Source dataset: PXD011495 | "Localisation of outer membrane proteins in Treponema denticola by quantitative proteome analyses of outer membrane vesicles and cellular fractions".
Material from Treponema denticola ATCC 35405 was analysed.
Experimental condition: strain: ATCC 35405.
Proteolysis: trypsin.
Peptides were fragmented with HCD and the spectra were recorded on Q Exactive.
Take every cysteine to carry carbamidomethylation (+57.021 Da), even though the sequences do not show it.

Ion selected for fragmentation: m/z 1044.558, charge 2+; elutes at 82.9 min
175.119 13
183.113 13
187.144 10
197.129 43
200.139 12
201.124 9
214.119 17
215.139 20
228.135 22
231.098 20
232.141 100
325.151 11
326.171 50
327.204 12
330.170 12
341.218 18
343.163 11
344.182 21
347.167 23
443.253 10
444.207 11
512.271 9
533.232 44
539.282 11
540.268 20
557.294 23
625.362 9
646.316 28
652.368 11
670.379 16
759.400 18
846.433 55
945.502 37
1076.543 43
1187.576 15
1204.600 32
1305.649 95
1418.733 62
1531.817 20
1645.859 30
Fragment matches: 175.119: y1 +R; 232.141: y2 +G; 347.167: y3 +D; 533.232: y5 +GE; 646.316: y6 +L; 759.400: y7 +L; 846.433: y8 +S; 945.502: y9 +V; 1076.543: y10 +M; 1204.600: y11 +Q; 1305.649: y12 +T; 1418.733: y13 +L; 1531.817: y14 +L; 1645.859: y15 +N; 215.139: b2 +IT; 344.182: b3 +E; 443.253: b4 +V; 557.294: b5 +N; 670.379: b6 +L; 1187.576: y11-NH3; 197.129: b2-H2O; 326.171: b3-H2O; 539.282: b5-H2O; 540.268: b5-NH3; 652.368: b6-H2O; 187.144: a2; 183.113: SL-H2O internal; 200.139: NL-CO internal; 201.124: SL internal; 214.119: VN internal; 228.135: NL internal; 231.098: TE internal; 325.151: EVN-H2O internal; 327.204: VNL internal; 341.218: NLL internal; 343.163: EVN internal; 444.207: TEVN internal
Peptide: ITEVNLLTQMVSLLGEDGR, 99%
PTMs: none | Formula: C89H154N24O31S | Calculated mass: 2087.0933 Da | Cleavages seen: 16 of 18 | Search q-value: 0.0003 | Organism: Treponema denticola | Observed mass: 2087.101 Da | Residues the ladder does not order: I1-T2, G15-E16